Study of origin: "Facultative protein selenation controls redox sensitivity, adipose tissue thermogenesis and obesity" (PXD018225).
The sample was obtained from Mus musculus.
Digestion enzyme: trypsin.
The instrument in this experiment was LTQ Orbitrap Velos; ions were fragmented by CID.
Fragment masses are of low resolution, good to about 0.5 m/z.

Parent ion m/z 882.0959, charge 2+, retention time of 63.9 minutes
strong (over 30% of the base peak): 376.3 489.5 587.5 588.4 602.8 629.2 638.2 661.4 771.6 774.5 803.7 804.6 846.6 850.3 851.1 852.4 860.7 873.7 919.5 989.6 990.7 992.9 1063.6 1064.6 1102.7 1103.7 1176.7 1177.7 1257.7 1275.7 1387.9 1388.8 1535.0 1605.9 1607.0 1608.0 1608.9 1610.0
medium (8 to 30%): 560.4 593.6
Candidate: [+229.1629]-K[+229.1629]IAFAITAIK[+229.1629] 0.99
Modified residues: a TMT 6/10/11-plex tag on the N-terminus, a TMT 6/10/11-plex tag on K1 and a TMT 6/10/11-plex tag on K10; Formula: C76[13C]12H150N15[15N]3O18; Explained intensity: 32%; Bonds covered: 8 of 9; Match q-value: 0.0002
Identified fragments:
- y1, 376.3
- y2, 489.5
- y3, 560.4
- b1, 587.5
- b1 iso1, 588.4
- b7-H2O^2, 593.6
- y4, 661.4
- b3, 771.6
- y5, 774.5
- b5, 989.6
- y7, 992.9
- y8, 1063.6
- b6, 1102.7
- y9, 1176.7
- b9, 1387.9